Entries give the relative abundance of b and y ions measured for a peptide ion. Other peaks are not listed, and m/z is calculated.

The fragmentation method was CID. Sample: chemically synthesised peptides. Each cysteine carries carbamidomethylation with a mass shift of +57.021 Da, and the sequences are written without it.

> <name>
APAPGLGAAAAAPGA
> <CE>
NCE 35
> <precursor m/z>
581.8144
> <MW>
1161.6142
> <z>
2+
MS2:
169.097, 0.02 "b2"
240.134, 0.13 "b3"
244.129, 0.60 "y3"
315.166, 0.33 "y4"
386.203, 0.10 "y5"
457.241, 0.17 "y6"
507.293, 0.03 "b6"
528.278, 0.14 "y7"
564.314, 0.15 "b7"
635.351, 0.05 "b8"
656.336, 0.01 "y9"
706.388, 0.21 "b9"
769.420, 0.01 "y10"
777.425, 0.24 "b10"
848.462, 0.51 "b11"
919.500, 1.00 "b12"
$$$$

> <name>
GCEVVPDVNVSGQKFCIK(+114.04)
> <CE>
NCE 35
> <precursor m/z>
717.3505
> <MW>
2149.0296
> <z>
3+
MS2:
218.059, 0.04 "b2"
261.156, 0.01 "y1"
347.102, 0.05 "b3"
446.170, 0.08 "b4"
545.239, 0.14 "b5"
642.292, 0.04 "b6"
647.832, 0.02 "y10++"
681.339, 0.04 "y4"
697.366, 0.02 "y11++"
754.880, 0.01 "y12++"
803.406, 1.00 "y13++"
852.941, 0.49 "y14++"
902.475, 0.37 "y15++"
937.492, 0.01 "y6"
945.448, 0.03 "b17++"
966.996, 0.15 "y16++"
$$$$

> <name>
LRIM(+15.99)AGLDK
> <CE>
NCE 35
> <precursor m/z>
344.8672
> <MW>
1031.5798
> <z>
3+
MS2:
147.113, 0.17 "y1"
216.626, 0.06 "y4++"
252.145, 0.09 "y5++"
262.140, 0.09 "y2"
265.660, 0.34 "b4++"
270.192, 0.38 "b2"
301.178, 0.25 "b5++"
325.663, 0.23 "y6++"
329.689, 0.32 "b6++"
375.224, 0.26 "y3"
382.205, 1.00 "y7++"
383.277, 0.53 "b3"
386.231, 0.08 "b7++"
432.245, 0.62 "y4"
443.744, 0.13 "b8++"
460.255, 0.57 "y8++"
503.282, 0.58 "y5"
530.312, 0.11 "b4"
601.349, 0.04 "b5"
650.318, 0.04 "y6"
658.370, 0.04 "b6"
$$$$

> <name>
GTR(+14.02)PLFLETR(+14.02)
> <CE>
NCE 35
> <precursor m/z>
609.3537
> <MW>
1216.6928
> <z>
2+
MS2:
189.135, 0.04 "y1"
290.182, 0.57 "y2"
329.193, 0.07 "b3"
400.245, 0.01 "b7++"
445.261, 0.04 "y7++"
515.290, 0.02 "b9++"
530.319, 0.03 "y8++"
532.309, 0.03 "y4"
539.330, 0.02 "b5"
580.843, 0.03 "y9++"
679.377, 0.05 "y5"
686.398, 0.04 "b6"
792.461, 0.03 "y6"
799.482, 0.08 "b7"
889.514, 0.46 "y7"
928.525, 1.00 "b8"
1029.573, 0.11 "b9"
$$$$

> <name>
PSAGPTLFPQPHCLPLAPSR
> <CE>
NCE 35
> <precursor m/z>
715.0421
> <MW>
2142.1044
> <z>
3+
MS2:
256.129, 0.03 "b3"
313.151, 0.09 "b4"
320.692, 0.02 "y6++"
359.204, 0.09 "y3"
410.203, 0.06 "b5"
430.241, 0.03 "y4"
511.251, 0.02 "b6"
525.779, 0.03 "y9++"
543.325, 0.02 "y5"
574.306, 0.33 "y10++"
615.817, 0.11 "b12++"
624.335, 0.26 "b7"
638.335, 0.03 "y11++"
640.378, 0.56 "y6"
686.861, 0.79 "y12++"
695.832, 0.16 "b13++"
752.374, 0.19 "b14++"
753.462, 0.28 "y7"
760.396, 1.00 "y13++"
771.404, 0.14 "b8"
800.901, 0.02 "b15++"
816.938, 0.14 "y14++"
857.443, 0.14 "b16++"
867.461, 0.09 "y15++"
868.456, 0.03 "b9"
892.961, 0.05 "b17++"
913.492, 0.21 "y8"
915.988, 0.96 "y16++"
941.488, 0.02 "b18++"
944.499, 0.64 "y17++"
980.017, 0.76 "y18++"
985.004, 0.01 "b19++"
996.515, 0.15 "b10"
1023.533, 0.26 "y19++"
1050.551, 0.02 "y9"
1147.604, 0.14 "y10"
1372.715, 0.09 "y12"
1519.784, 0.02 "y13"
1600.794, 0.01 "b15"
$$$$

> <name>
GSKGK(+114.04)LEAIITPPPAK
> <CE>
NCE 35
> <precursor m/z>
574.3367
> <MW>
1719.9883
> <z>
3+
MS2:
255.158, 0.02 "y5++"
273.156, 0.01 "b3"
305.682, 0.02 "y6++"
315.203, 0.02 "y3"
330.177, 0.02 "b4"
343.203, 0.02 "b6++"
362.224, 0.03 "y7++"
407.725, 0.04 "b7++"
412.255, 0.04 "y4"
418.766, 0.03 "y8++"
443.243, 0.13 "b8++"
454.284, 0.02 "y9++"
499.785, 0.62 "b9++"
509.308, 0.53 "y5"
518.805, 0.05 "y10++"
556.327, 1.00 "b10++"
606.851, 0.51 "b11++"
610.356, 0.49 "y6"
655.377, 0.04 "b12++"
685.399, 0.07 "b6"
696.417, 0.01 "y12++"
703.904, 0.07 "b13++"
723.440, 0.32 "y7"
724.927, 0.12 "y13++"
752.430, 0.11 "b14++"
787.949, 0.08 "b15++"
788.975, 0.03 "y14++"
814.442, 0.06 "b7"
832.491, 0.02 "y15++"
836.524, 0.04 "y8"
885.479, 0.05 "b8"
907.561, 0.02 "y9"
998.563, 0.06 "b9"
$$$$

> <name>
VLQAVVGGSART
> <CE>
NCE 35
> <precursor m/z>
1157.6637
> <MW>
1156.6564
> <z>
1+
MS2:
341.218, 0.03 "b3"
412.255, 0.15 "b4"
491.257, 0.04 "y5"
511.324, 0.20 "b5"
548.279, 0.07 "y6"
610.392, 0.12 "b6"
647.347, 0.04 "y7"
667.414, 0.05 "b7"
724.435, 0.02 "b8"
746.416, 0.07 "y8"
811.467, 0.06 "b9"
817.453, 0.13 "y9"
882.504, 0.03 "b10"
945.511, 0.04 "y10"
1038.605, 1.00 "b11"
1058.595, 0.02 "y11"
$$$$

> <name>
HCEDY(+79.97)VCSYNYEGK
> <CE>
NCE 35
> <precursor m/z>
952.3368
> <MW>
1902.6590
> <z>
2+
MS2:
298.097, 0.17 "b2"
333.177, 0.10 "y3"
427.139, 0.03 "b3"
496.240, 0.20 "y4"
542.166, 0.32 "b4"
566.167, 0.01 "b8++"
610.283, 0.27 "y5"
647.699, 0.01 "b9++"
704.720, 0.07 "b10++"
773.346, 0.22 "y6"
785.196, 0.16 "b5"
786.252, 0.31 "b11++"
803.792, 0.03 "y12++"
850.773, 0.07 "b12++"
860.378, 0.50 "y7"
879.284, 0.06 "b13++"
884.264, 1.00 "b6"
1020.409, 0.63 "y8"
1044.295, 0.31 "b7"
1119.478, 0.18 "y9"
1131.327, 0.10 "b8"
1294.391, 0.30 "b9"
1362.507, 0.55 "y10"
1408.433, 0.21 "b10"
1477.534, 0.21 "y11"
1571.497, 0.32 "b11"
1606.577, 0.04 "y12"
1700.539, 0.24 "b12"
1757.561, 0.07 "b13"
1766.607, 0.05 "y13"
$$$$

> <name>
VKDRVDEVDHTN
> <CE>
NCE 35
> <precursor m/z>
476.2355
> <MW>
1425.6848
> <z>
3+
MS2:
228.171, 0.06 "b2"
234.108, 0.08 "y2"
299.687, 0.03 "b5++"
343.198, 0.02 "b3"
357.656, 0.25 "y6++"
371.167, 0.03 "y3"
421.722, 0.06 "b7++"
464.704, 0.74 "y8++"
486.194, 0.06 "y4"
528.770, 0.04 "b9++"
542.755, 0.08 "y9++"
585.263, 0.04 "y5"
597.299, 0.47 "b10++"
598.367, 0.04 "b5"
600.268, 1.00 "y10++"
647.823, 0.14 "b11++"
664.315, 0.22 "y11++"
713.394, 0.02 "b6"
714.305, 0.08 "y6"
829.332, 0.03 "y7"
$$$$

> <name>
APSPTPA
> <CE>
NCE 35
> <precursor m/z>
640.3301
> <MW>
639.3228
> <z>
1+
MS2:
187.108, 0.25 "y2"
256.129, 0.04 "b3"
288.155, 0.09 "y3"
353.182, 0.05 "b4"
385.208, 0.56 "y4"
454.230, 1.00 "b5"
472.240, 0.28 "y5"
551.282, 0.07 "b6"
569.293, 0.12 "y6"
$$$$

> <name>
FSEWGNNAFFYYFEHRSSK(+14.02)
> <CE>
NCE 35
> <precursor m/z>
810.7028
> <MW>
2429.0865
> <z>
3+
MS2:
314.680, 0.01 "y5++"
364.150, 0.04 "b3"
534.267, 0.01 "y8++"
550.230, 0.06 "b4"
607.251, 0.02 "b5"
615.799, 0.03 "y9++"
628.353, 0.02 "y5"
689.333, 0.11 "y10++"
721.294, 0.17 "b6"
757.395, 0.04 "y6"
762.867, 0.12 "y11++"
798.386, 0.18 "y12++"
855.407, 0.15 "y13++"
906.374, 0.02 "b8"
912.429, 0.09 "y14++"
940.939, 1.00 "y15++"
970.407, 0.01 "b15++"
1033.979, 0.98 "y16++"
1048.458, 0.02 "b16++"
1053.443, 0.04 "b9"
1067.527, 0.01 "y8"
1098.500, 0.34 "y17++"
1135.490, 0.03 "b18++"
1142.016, 0.12 "y18++"
$$$$

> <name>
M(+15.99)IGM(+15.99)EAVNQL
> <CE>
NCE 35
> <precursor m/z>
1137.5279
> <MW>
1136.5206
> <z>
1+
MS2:
374.203, 0.04 "y3"
465.184, 0.04 "b4"
473.272, 0.04 "y4"
544.309, 0.04 "y5"
594.226, 0.17 "b5"
665.263, 0.25 "b6"
673.352, 0.11 "y6"
764.332, 0.99 "b7"
820.387, 0.08 "y7"
877.408, 0.43 "y8"
878.375, 0.45 "b8"
990.492, 0.23 "y9"
1006.433, 1.00 "b9"
$$$$

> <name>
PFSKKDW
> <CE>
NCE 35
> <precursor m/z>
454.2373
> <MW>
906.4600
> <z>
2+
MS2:
205.097, 0.16 "y1"
245.128, 0.25 "b2"
294.679, 0.02 "b5++"
320.124, 0.13 "y2"
332.160, 0.11 "b3"
352.192, 0.13 "b6++"
405.711, 0.22 "y6++"
448.219, 0.29 "y3"
460.255, 0.05 "b4"
576.314, 0.06 "y4"
588.350, 0.11 "b5"
663.346, 1.00 "y5"
703.377, 0.25 "b6"
810.414, 0.25 "y6"
$$$$

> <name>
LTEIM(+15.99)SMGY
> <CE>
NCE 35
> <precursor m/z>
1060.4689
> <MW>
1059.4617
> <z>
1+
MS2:
344.182, 0.04 "b3"
370.143, 0.03 "y3"
457.266, 0.07 "b4"
604.301, 0.53 "b5"
691.333, 0.36 "b6"
717.295, 0.20 "y6"
822.374, 1.00 "b7"
846.337, 0.07 "y7"
879.395, 0.99 "b8"
$$$$